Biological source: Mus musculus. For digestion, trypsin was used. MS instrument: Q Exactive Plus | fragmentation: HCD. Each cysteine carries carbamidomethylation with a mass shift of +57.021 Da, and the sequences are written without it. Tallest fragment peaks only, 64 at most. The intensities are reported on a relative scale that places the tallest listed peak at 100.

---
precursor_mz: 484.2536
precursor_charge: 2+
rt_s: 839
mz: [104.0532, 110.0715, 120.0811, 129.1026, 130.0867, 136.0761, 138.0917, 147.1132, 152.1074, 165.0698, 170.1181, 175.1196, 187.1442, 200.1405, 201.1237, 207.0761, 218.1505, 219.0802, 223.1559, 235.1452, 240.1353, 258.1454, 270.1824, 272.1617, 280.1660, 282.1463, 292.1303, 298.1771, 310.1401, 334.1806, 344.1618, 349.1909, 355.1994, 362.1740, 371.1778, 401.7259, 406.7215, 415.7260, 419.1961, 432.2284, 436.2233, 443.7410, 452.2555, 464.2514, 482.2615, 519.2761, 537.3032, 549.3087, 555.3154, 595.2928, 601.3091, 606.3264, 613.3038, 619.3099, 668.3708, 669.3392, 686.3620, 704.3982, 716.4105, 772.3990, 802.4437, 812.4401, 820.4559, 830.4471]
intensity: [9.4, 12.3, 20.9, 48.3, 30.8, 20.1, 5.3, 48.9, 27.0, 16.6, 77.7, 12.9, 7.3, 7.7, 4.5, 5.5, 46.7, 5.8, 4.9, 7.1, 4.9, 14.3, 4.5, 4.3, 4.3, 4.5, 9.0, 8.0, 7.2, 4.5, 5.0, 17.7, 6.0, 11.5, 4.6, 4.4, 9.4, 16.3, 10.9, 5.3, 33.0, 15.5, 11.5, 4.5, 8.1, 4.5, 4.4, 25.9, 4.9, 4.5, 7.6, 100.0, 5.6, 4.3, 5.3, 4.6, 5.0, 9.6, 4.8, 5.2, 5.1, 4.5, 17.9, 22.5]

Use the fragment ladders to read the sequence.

The precursor, m/z 484.2536 with charge state 2+, has neutral mass 966.493 Da.

y series, reading in from the C-terminus, initial value water plus a proton (19.018):
y1 147.1132: +128.0954 = K
y2 218.1505: +71.0373 = A
y3 349.1909: +131.0404 = M
y4 436.2233: +87.0324 = S
y5 549.3087: +113.0854 = L/I
y6 606.3264: +57.0177 = G
y(n) 820.4559: +214.1295 = perhaps L/I + T (order unknown)
From: last y ion; to: whole peptide (MH+); difference: 147.04 = M(+15.99)

Series: b; read from: N-terminus; start: a proton (1.007):
b(n) 362.1740: +361.1667 = an open gap
b(n) 419.1961: +57.0221 = G
b(n) 619.3099: +200.1138 = perhaps L/I + S, or T + V (order unknown)
Going from the last b ion to the whole peptide (MH+ minus water): 330.18 = an open gap

Result: M[Oxidation]<214.1295>GLSMAK, incomplete where a mass is shown. L is written for L/I.

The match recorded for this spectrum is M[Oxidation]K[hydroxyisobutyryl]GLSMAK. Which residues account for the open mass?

214.1295 = K[hydroxyisobutyryl] (calculated 214.132)
Total: 966.488 Da calculated, 966.493 Da from the precursor.

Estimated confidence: probable, 90%
Labelled peaks: immonium M (104.0532) | y1-H2O (129.1026) | y1-NH3 (130.0867) | y1 (147.1132) | y2-H2O (200.1405) | y2-NH3 (201.1237) | y2 (218.1505) | internal-SM (219.0802) | internal-GLS-H2O (240.1353) | internal-GLS (258.1454) | internal-K[hydroxyisobutyryl]G (272.1617) | b2-CH4SO (298.1771) | a2 (334.1806) | b2-H2O (344.1618) | y3 (349.1909) | b3-CH4SO (355.1994) | b2 (362.1740) | y7-H2O(2+) (401.7259) | b3 (419.1961) | y4 (436.2233) | p-CH4SO(2+) (452.2555) | y5 (549.3087) | b5-CH4SO (555.3154) | b5-H2O (601.3091) | y6 (606.3264) | b5 (619.3099) | y7-H2O (802.4437) | y7 (820.4559)